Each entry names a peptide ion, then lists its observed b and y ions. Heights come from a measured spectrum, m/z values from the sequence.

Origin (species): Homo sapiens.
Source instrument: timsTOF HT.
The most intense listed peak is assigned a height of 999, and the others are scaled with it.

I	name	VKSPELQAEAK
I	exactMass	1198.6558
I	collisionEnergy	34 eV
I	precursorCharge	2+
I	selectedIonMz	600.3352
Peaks
(218.150,61) "y2";
(228.171,73) "b2";
(315.203,270) "b3";
(347.193,90) "y3";
(412.255,35) "b4";
(418.230,255) "y4";
(541.298,30) "b5";
(546.288,262) "y5";
(654.382,32) "b6";
(659.372,258) "y6";
(782.441,39) "b7";
(788.415,202) "y7";
(853.478,61) "b8";
(885.468,675) "y8";
(972.500,999) "y9";
(982.520,52) "b9";
(1053.557,40) "b10";
(1100.595,29) "y10"

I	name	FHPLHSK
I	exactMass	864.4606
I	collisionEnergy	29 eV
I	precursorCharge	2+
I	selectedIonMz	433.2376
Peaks
(234.145,104) "y2";
(285.135,507) "b2";
(371.204,173) "y3";
(382.187,73) "b3";
(484.288,245) "y4";
(495.271,59) "b4";
(581.341,999) "y5";
(632.330,68) "b5";
(718.399,50) "y6";
(719.362,72) "b6"

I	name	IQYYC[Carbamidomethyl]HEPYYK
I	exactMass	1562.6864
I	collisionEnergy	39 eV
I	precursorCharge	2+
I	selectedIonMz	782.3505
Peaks
(242.150,374) "b2";
(310.176,380) "y2";
(405.213,502) "b3";
(473.239,310) "y3";
(568.277,859) "b4";
(570.292,666) "y4";
(699.335,999) "y5";
(836.394,573) "y6";
(865.366,181) "b6";
(994.409,304) "b7";
(996.424,292) "y7";
(1091.462,298) "b8";
(1159.488,187) "y8";
(1254.525,251) "b9";
(1322.551,263) "y9";
(1450.610,164) "y10"

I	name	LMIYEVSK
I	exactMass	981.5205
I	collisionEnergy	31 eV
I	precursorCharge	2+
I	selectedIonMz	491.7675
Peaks
(462.256,671) "y4";
(625.319,999) "y5";
(650.322,619) "b5";
(738.403,365) "y6";
(869.444,492) "y7"

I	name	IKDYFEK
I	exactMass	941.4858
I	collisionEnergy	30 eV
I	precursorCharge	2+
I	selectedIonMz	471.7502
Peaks
(276.155,214) "y2";
(357.213,866) "b3";
(423.224,999) "y3";
(586.287,606) "y4";
(667.345,285) "b5";
(701.314,265) "y5";
(796.388,235) "b6";
(829.409,652) "y6"

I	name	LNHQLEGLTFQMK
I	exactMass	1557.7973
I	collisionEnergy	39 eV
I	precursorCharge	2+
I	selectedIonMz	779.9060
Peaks
(278.153,633) "y2";
(365.193,793) "b3";
(406.212,177) "y3";
(493.252,999) "b4";
(553.280,550) "y4";
(606.336,719) "b5";
(654.328,376) "y5";
(735.378,673) "b6";
(767.412,385) "y6";
(792.400,422) "b7";
(824.433,481) "y7";
(905.484,653) "b8";
(953.476,547) "y8";
(1006.532,263) "b9";
(1066.560,999) "y9";
(1153.600,113) "b10";
(1194.619,366) "y10";
(1281.659,128) "b11";
(1331.678,152) "y11";
(1412.699,152) "b12";
(1445.721,81) "y12"

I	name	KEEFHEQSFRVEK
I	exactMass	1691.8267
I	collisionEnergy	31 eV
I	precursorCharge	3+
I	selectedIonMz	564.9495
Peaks
(336.161,639) "b5^2+";
(447.246,594) "y7^2+";
(464.712,999) "b7^2+";
(580.296,522) "y9^2+";
(653.831,450) "y10^2+";
(671.315,531) "b5";
(678.393,225) "y5";
(709.347,639) "b11^2+";
(718.352,729) "y11^2+";
(765.425,702) "y6";
(773.868,396) "b12^2+";
(782.873,405) "y12^2+";
(800.357,603) "b6";
(893.484,378) "y7";
(1022.527,459) "y8"

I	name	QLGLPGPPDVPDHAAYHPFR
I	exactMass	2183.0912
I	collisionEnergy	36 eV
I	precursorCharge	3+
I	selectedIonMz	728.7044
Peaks
(242.150,204) "b2";
(299.171,69) "b3";
(412.255,391) "b4";
(419.240,111) "y3";
(431.222,168) "y7^2+";
(499.751,178) "y8^2+";
(556.299,60) "y4";
(557.265,141) "y9^2+";
(566.330,73) "b6";
(605.791,99) "y10^2+";
(655.325,59) "y11^2+";
(662.338,231) "b13^2+";
(663.382,62) "b7";
(712.839,99) "y12^2+";
(719.362,77) "y5";
(761.365,94) "y13^2+";
(790.399,79) "y6";
(809.892,224) "y14^2+";
(838.402,214) "y15^2+";
(861.437,54) "y7";
(875.462,69) "b9";
(886.929,999) "y16^2+";
(931.963,123) "b18^2+";
(943.471,79) "y17^2+";
(971.982,79) "y18^2+";
(974.531,49) "b10";
(998.495,39) "y8";
(1005.497,69) "b19^2+";
(1028.524,91) "y19^2+";
(1113.522,115) "y9";
(1210.575,188) "y10";
(1309.644,38) "y11";
(1424.671,37) "y12";
(1521.723,37) "y13";
(1675.798,34) "y15"

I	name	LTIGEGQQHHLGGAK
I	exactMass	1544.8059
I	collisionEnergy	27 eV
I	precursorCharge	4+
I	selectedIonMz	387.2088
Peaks
(332.193,483) "y4";
(445.277,357) "y5";
(488.260,461) "y9^2+";
(516.770,724) "y10^2+";
(581.292,170) "y11^2+";
(582.336,999) "y6";
(609.802,587) "y12^2+";
(719.395,412) "y7";
(847.453,230) "y8";
(1032.533,401) "y10"

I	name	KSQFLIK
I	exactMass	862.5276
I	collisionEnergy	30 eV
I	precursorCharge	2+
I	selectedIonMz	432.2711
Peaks
(260.197,581) "y2";
(491.261,999) "b4";
(520.349,488) "y4";
(604.345,395) "b5";
(648.408,441) "y5";
(735.440,453) "y6"

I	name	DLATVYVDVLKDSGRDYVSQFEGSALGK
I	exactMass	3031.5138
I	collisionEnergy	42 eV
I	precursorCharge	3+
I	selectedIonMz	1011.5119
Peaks
(229.118,875) "b2";
(300.155,609) "b3";
(317.218,999) "y3";
(401.203,647) "b4";
(475.287,771) "y5";
(500.271,342) "b5";
(532.309,590) "y6";
(661.352,495) "y7";
(663.335,352) "b6";
(762.403,314) "b7";
(816.933,799) "b15^2+";
(850.916,657) "y16^2+";
(874.447,390) "b16^2+";
(877.430,619) "b8";
(908.429,723) "y17^2+";
(936.479,542) "y9";
(955.978,733) "b17^2+";
(972.477,628) "y18^2+";
(976.499,371) "b9";
(1005.513,571) "b18^2+";
(1029.019,533) "y19^2+";
(1078.553,485) "y20^2+";
(1089.583,333) "b10";
(1122.579,352) "y11";
(1136.066,856) "y21^2+";
(1185.600,438) "y22^2+";
(1186.592,352) "b21^2+";
(1251.113,628) "b22^2+";
(1267.132,885) "y23^2+";
(1316.666,428) "y24^2+";
(1323.140,352) "b24^2+";
(1358.659,647) "b25^2+";
(1367.190,380) "y25^2+";
(1402.709,457) "y26^2+"

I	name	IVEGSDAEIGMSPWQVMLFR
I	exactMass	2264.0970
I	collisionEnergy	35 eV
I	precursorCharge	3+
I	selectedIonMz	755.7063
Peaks
(538.789,430) "y8^2+";
(566.312,270) "y4";
(582.305,569) "y9^2+";
(665.380,627) "y5";
(672.320,525) "b7";
(793.439,277) "y6";
(801.362,401) "b8";
(971.468,328) "b10";
(979.518,561) "y7";
(1076.571,999) "y8";
(1102.509,357) "b11";
(1163.603,292) "y9"

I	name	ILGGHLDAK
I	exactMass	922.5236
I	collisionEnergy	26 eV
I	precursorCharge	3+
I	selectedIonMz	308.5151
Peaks
(218.150,272) "y2";
(292.164,198) "y5^2+";
(320.674,228) "y6^2+";
(333.177,732) "y3";
(349.185,230) "y7^2+";
(405.727,186) "y8^2+";
(446.261,999) "y4";
(478.277,353) "b5";
(583.320,333) "y5";
(640.341,225) "y6";
(697.363,855) "y7"

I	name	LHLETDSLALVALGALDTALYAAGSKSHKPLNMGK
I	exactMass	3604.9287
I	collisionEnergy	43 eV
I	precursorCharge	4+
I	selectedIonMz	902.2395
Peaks
(490.756,552) "b9^2+";
(596.832,468) "b11^2+";
(752.922,926) "b15^2+";
(937.501,864) "y18^2+";
(980.505,614) "b9";
(995.015,999) "y19^2+";
(1087.075,791) "y21^2+";
(1093.589,624) "b10";
(1115.586,624) "y22^2+";
(1172.128,624) "y23^2+";
(1207.647,406) "y24^2+";
(1263.694,302) "b12"